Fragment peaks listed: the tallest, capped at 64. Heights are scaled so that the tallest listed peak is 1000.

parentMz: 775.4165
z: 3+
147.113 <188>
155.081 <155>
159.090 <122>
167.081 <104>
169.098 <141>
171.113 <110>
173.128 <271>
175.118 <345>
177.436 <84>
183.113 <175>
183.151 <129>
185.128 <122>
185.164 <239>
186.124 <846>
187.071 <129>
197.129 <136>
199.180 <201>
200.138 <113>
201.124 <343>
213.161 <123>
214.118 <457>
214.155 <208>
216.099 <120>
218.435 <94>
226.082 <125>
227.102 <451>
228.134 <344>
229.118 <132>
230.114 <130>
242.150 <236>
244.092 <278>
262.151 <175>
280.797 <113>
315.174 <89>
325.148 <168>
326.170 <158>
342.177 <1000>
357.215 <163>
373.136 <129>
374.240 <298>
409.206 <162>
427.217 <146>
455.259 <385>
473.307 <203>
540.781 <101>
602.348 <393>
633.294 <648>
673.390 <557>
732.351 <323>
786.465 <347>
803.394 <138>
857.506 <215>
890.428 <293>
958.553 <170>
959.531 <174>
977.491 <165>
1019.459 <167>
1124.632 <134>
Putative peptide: NVQLPEVTINEETALAEVNLK
Confidence in the match: 0.99
Calculated mass: 2323.2271 Da
Protein match: Exosome complex component RRP43 (EXOSC8, Q96B26)
Species: Homo sapiens
Measured neutral mass: 2323.228 Da
Order not fixed by the main ion series: N1-V2, P5-E12, N19-L20
Peak labels: 147.113: y1, 374.240: y3, 473.307: y4, 602.348: y5, 673.390: y6, 786.465: y7, 857.506: y8, 958.553: y9, 214.118: b2, 342.177: b3, 455.259: b4, 357.215: y3-NH3, 325.148: b3-NH3, 186.124: a2, 326.170: internal PEV, 373.136: internal NEE, 427.217: internal PEVT

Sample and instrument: Derived from Homo sapiens. Experimental condition: material: cells; extract: streptavidin pull-down of biotinylated proteins. Proteolysis was carried out with trypsin. Spectrometer: Q Exactive HF. The peak lists were processed by MaxQuant, which moves fragments of known charge to their 1+ m/z.